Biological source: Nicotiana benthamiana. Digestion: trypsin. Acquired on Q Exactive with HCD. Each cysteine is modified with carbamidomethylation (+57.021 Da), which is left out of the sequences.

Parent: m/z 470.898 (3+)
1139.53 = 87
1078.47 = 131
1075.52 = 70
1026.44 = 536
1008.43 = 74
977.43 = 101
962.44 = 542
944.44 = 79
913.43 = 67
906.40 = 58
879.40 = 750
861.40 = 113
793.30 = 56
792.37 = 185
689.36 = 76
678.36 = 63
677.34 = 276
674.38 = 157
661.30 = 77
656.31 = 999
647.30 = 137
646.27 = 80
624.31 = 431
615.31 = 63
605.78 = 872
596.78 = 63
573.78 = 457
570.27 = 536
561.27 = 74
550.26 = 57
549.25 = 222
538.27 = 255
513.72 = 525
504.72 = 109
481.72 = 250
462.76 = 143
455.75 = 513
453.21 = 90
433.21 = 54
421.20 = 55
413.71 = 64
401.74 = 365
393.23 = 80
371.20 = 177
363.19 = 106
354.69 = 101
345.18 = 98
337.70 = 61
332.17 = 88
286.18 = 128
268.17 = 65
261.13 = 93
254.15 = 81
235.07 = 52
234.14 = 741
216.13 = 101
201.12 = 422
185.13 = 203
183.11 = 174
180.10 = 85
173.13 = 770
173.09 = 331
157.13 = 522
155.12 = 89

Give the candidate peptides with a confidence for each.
{"VTAIM[+15.9949]SDKGEESK": "99%"}

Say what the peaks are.
656.31 [y12^2+], 605.78 [y11^2+], 173.13 [a2], 879.40 [y8], 234.14 [y2], 962.44 [y9-CH4SO], 570.27 [y10^2+], 1026.44 [y9], 513.72 [y9^2+], 157.13 [internal-AI-CO], 573.78 [y11-CH4SO^2+], 624.31 [y12-CH4SO^2+], 201.12 [b2], 173.09 [y3-H2O^2+], 677.34 [y6], 538.27 [y10-CH4SO^2+], 481.72 [y9-CH4SO^2+], 549.25 [y5], 185.13 [internal-AI], 792.37 [y7], 183.11 [b2-H2O], 647.30 [y12-H2O^2+], 286.18 [internal-TAI], 861.40 [y8-H2O], 504.72 [y9-H2O^2+], 363.19 [y3], 216.13 [y2-H2O], 345.18 [y3-H2O], 261.13 [internal-IM[+15.9949]], 332.17 [internal-AIM[+15.9949]], 1139.53 [y10], 254.15 [b3-H2O], 1008.43 [y9-H2O], 1075.52 [y10-CH4SO], 268.17 [internal-TAI-H2O], 596.78 [y11-H2O^2+], 433.21 [internal-TAIM[+15.9949]], 235.07 [internal-M[+15.9949]S]

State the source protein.
Elongation factor TuB, chloroplastic-like (LOC107822214, A0A1S4CSG9, Nicotiana tabacum), residues 428 to 440.